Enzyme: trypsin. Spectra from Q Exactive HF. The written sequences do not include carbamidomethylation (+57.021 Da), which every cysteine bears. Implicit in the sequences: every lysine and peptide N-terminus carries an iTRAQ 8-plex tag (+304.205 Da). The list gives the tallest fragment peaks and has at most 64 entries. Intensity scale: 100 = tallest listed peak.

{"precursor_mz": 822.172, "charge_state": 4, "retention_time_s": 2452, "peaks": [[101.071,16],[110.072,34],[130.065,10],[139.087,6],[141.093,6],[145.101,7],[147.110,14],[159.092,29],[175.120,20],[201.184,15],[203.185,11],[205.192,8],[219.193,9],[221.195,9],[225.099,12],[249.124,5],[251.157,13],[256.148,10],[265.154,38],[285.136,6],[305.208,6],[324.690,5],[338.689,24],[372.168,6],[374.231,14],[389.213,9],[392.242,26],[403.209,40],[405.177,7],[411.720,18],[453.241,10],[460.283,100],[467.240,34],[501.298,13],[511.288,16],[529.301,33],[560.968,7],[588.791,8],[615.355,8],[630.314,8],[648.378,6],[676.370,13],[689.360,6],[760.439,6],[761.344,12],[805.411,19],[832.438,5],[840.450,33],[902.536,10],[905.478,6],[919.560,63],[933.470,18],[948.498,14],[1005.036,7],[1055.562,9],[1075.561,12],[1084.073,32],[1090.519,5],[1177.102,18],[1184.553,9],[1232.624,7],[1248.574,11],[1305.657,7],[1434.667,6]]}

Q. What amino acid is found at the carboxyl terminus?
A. Arginine, written R.

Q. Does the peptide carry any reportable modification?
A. Modifications to report: none.

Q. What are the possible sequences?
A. SHFEQWGTLTDCVVMRDPNTKR
Probability: 99%
Next best: none

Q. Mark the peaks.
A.
ion	m/z
imm Q	101.071
imm H	110.072
imm W	159.092
y(1)	175.120
b(2)-H2O++	256.148
b(2)++	265.154
HF internal	285.136
b(3)++	338.689
QWG internal	372.168
b(1)	392.242
b(4)++	403.209
FEQ internal	405.177
y(5)++	460.283
b(5)++	467.240
b(2)-H2O	511.288
b(2)	529.301
b(7)++	588.791
b(8)-H2O++	630.314
a(3)	648.378
b(3)	676.370
y(10)++	760.439
b(4)	805.411
y(11)++	840.450
y(5)-NH3	902.536
a(5)	905.478
y(5)	919.560
b(5)	933.470
y(13)++	948.498
y(14)++	1005.036
y(15)++	1055.562
y(16)-NH3++	1075.561
y(16)++	1084.073
y(17)++	1177.102
y(18)-NH3++	1232.624
y(19)++	1305.657

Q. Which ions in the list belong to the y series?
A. y1, y5, y10, y11, y13, y14, y15, y16, y17 and y19.

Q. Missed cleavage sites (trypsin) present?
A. Yes, 2; the enzyme did not cut after R16 and K21.

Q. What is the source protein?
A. RRM domain-containing protein (LOC102189034, A0A452E9U1), residues 32 to 53; the same sequence is also encoded elsewhere (other genes: 3).

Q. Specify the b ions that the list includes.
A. b1, b2, b3, b4, b5 and b7.